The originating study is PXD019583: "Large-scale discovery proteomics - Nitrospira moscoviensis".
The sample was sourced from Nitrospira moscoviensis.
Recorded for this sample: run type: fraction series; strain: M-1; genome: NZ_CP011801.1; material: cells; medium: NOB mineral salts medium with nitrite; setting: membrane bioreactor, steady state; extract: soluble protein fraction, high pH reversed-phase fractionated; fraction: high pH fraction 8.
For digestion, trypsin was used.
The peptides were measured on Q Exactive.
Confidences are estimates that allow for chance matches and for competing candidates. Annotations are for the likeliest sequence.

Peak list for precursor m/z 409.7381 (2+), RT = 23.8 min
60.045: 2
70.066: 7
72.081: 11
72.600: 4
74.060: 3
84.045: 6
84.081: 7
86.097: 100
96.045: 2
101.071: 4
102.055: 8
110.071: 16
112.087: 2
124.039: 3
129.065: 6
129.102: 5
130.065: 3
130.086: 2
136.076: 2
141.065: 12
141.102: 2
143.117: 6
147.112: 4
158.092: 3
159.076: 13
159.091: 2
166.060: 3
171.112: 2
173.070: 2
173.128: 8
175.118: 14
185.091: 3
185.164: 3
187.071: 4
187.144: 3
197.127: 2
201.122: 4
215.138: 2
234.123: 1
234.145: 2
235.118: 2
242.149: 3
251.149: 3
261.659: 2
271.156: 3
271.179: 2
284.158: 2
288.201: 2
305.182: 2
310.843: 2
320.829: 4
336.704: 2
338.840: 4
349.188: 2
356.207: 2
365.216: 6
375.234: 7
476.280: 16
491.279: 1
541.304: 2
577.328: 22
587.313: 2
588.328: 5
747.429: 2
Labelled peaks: 175.118 (y1 +R) | 288.201 (y2 +L) | 375.234 (y3 +S) | 476.280 (y4 +T) | 577.328 (y5 +T) | 747.429 (y7 +GL) | 129.065 (b2 +AG) | 242.149 (b3 +L) | 158.092 (y1-NH3) | 271.179 (y2-NH3) | 336.704 (y6-H2O++) | 365.216 (y7-H2O++) | 101.071 (a2) | 143.117 (GL-CO internal) | 171.112 (GL internal) | 173.128 (SL-CO internal) | 187.144 (LT-CO internal) | 197.127 (LT-H2O internal) | 201.122 (SL internal) | 215.138 (LT internal) | 60.045 (S immonium) | 74.060 (T immonium) | 86.097 (L/I immonium) | 112.087 (R-NH3 immonium)
Interpretation: AGLTTSLR 0.99
Mods: none
Calculated mass: 817.4658 Da
Error: -5.0 ppm
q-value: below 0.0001